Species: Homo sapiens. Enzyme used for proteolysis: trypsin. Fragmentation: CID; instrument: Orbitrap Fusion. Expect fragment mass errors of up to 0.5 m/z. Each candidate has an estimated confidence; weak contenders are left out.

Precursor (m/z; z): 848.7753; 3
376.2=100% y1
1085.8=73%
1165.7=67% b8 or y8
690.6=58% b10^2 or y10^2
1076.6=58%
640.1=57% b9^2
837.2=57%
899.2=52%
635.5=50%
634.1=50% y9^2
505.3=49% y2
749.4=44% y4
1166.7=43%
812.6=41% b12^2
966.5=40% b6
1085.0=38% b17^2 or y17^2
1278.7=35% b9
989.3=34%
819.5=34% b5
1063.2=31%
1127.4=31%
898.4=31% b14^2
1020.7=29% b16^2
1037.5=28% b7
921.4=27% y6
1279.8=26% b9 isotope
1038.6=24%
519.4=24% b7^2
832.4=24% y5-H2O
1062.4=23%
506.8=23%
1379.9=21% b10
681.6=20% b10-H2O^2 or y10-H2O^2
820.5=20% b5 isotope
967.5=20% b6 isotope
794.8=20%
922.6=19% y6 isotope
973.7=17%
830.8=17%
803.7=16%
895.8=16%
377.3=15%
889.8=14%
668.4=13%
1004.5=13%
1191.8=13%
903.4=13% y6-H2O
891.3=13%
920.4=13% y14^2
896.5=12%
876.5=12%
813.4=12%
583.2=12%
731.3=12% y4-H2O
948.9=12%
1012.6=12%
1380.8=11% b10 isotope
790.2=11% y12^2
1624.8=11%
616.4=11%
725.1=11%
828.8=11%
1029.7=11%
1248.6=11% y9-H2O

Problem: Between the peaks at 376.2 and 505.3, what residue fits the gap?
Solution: The peaks are 129.1 apart, matching glutamate (E) with residue mass 129.0.

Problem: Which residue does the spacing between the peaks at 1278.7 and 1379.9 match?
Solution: The gap comes to 101.2. The residue that fits is threonine (T), residue mass 101.0.

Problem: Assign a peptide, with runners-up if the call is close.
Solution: [TMT6plex]-FLTDLFAQLTDEATDEEK[TMT6plex]
Chance of being right: 99%

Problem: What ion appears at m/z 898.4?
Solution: The peak at m/z 898.4 belongs to b14^2, i.e. the first 14 residues (FLTDLFAQLTDEAT), charge 2+.

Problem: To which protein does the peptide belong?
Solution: Serine/threonine-protein phosphatase 4 regulatory subunit 3A (PPP4R3A, Q6IN85), residues 310 to 327.

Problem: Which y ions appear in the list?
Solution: y1, y2, y4, y6, y9, y12 and y14.

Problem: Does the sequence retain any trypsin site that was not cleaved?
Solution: None were missed.